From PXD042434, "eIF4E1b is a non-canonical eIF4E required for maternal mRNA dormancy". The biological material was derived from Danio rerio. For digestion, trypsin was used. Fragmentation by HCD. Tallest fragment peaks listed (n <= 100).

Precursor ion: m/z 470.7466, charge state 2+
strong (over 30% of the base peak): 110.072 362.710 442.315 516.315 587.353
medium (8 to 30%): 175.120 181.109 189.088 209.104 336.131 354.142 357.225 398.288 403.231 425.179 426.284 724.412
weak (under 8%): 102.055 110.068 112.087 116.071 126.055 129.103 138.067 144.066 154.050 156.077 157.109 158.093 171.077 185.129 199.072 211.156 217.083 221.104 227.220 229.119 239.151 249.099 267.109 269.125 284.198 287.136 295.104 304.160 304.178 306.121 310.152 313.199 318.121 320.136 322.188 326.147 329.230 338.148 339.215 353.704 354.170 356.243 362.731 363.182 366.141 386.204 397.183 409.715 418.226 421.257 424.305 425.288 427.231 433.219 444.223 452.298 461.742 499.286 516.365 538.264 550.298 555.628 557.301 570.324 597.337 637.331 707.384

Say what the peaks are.
175.120 [y1 +R], 304.160 [y2 +E], 403.231 [y3 +V], 516.315 [y4 +I], 587.353 [y5 +A], 724.412 [y6 +H], 362.710 [y6^2+], 427.231 [y7^2+ +E], 217.083 [b2 +SE], 354.142 [b3 +H], 425.179 [b4 +A], 538.264 [b5 +I], 637.331 [b6 +V], 157.109 [y1-H2O], 158.093 [y1-NH3], 287.136 [y2-NH3], 386.204 [y3-NH3], 499.286 [y4-NH3], 570.324 [y5-NH3], 707.384 [y6-NH3], 353.704 [y6-H2O^2+], 418.226 [y7-H2O^2+], 199.072 [b2-H2O], 336.131 [b3-H2O], 189.088 [a2], 326.147 [a3], 397.183 [a4], 461.742 [prec-H2O^2+], 181.109 [int(HA-CO)], 185.129 [int(AI)], 209.104 [int(HA)], 229.119 [int(VE)], 249.099 [int(EH-H2O)], 267.109 [int(EH)], 284.198 [int(AIV)], 320.136 [int(EHA-H2O)], 322.188 [int(HAI)], 338.148 [int(EHA)], 421.257 [int(HAIV)], 102.055 [Imm-E], 110.072 [Imm-H], 112.087 [Imm-R-NH3]

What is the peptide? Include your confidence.
SEHAIVER
Match probability: 0.99